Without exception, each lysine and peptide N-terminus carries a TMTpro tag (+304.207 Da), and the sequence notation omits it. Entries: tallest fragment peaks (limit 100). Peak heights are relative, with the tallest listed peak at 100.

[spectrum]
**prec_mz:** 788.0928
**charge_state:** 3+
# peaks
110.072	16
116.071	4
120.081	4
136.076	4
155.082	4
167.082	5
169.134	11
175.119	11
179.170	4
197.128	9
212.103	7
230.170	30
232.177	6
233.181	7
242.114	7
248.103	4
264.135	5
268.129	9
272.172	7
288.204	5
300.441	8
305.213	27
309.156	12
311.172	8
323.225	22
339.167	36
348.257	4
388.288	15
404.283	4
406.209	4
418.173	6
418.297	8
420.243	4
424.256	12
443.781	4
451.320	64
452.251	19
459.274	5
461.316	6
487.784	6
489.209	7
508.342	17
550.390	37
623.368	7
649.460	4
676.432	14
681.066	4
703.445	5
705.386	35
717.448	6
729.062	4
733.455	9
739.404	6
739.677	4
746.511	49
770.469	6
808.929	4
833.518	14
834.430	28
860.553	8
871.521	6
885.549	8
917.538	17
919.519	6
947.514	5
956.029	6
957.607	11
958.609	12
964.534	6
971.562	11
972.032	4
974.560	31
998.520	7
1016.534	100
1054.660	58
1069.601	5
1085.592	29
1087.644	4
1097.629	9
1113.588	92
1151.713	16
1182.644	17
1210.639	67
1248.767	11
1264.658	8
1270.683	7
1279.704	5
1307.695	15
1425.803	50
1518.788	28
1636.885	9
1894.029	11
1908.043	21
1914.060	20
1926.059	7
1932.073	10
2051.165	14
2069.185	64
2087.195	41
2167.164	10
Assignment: REDEIS[Phospho]PPPPNPVVK
Certainty: 0.99
Modified residues: phosphorylation on S6; Precursor error: -1.1 ppm; Organism: Homo sapiens; Specificity: one end was not made by the enzyme; Order not shown by the fragments: E2-D3
Peak labels:
* 169.13 = int. PV-CO
* 197.13 = int. PV
* 212.10 = int. PN
* 305.21 = intact tag
* 309.16 = int. PPN
* 311.17 = int. NPV
* 406.21 = int. PPPN
* 451.32 = y1
* 461.32 = b1
* 550.39 = y2
* 649.46 = y3
* 705.39 = b3
* 746.51 = y4
* 834.43 = b4
* 860.55 = y5
* 919.52 = a5
* 947.51 = b5
* 957.61 = y6
* 958.61 = y6 iso1
* 1016.53 = b6-H3PO4
* 1054.66 = y7
* 1113.59 = b7-H3PO4
* 1151.71 = y8
* 1210.64 = b8-H3PO4
* 1248.77 = y9
* 1307.70 = b9-H3PO4
* 1518.79 = b11-H3PO4

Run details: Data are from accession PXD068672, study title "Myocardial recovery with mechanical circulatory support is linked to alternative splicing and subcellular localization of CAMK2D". The sample originates from Homo sapiens. The study looks for molecular signatures of myocardial recovery after left ventricular assist device (LVAD) support in heart failure. Paired pre- and post-LVAD left ventricular samples from responders and non-responders, plus non-failing control hearts, were profiled by TMTpro quantitative proteomics and phosphoproteomics. The sample: material: left ventricular myocardium. The digest was prepared with trypsin. Source instrument: Q Exactive HF-X. Fragment peaks have been charge-reduced to 1+ wherever their charge could be determined.